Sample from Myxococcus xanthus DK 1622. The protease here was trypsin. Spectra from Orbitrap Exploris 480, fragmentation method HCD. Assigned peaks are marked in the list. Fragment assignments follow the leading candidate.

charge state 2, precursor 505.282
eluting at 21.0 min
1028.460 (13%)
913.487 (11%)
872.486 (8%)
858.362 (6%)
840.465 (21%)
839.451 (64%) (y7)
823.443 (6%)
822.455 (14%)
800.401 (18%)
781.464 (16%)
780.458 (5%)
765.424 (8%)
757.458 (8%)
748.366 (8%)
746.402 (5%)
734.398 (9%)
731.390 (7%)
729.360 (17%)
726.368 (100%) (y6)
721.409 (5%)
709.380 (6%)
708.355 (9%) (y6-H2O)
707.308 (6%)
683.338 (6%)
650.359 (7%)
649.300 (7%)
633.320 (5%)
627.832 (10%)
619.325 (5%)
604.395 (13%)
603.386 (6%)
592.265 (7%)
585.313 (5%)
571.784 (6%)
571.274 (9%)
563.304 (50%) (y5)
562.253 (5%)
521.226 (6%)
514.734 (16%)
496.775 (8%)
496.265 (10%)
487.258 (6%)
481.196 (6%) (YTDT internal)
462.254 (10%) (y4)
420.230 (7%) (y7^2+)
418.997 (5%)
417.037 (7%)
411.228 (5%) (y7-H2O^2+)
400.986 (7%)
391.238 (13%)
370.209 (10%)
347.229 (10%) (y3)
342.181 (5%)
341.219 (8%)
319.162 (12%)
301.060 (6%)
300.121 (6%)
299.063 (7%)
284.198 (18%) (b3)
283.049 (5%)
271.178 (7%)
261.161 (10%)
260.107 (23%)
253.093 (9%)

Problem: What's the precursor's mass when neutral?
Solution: Computed: 1008.549 Da. Method: (m/z − 1.00728) × 2.

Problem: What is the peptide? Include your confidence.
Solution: GLLYTDTVK (0.99)

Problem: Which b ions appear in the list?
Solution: b3.

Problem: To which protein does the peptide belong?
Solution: Aminopeptidase (MXAN_6822, Q1CXD4), residues 735 to 743.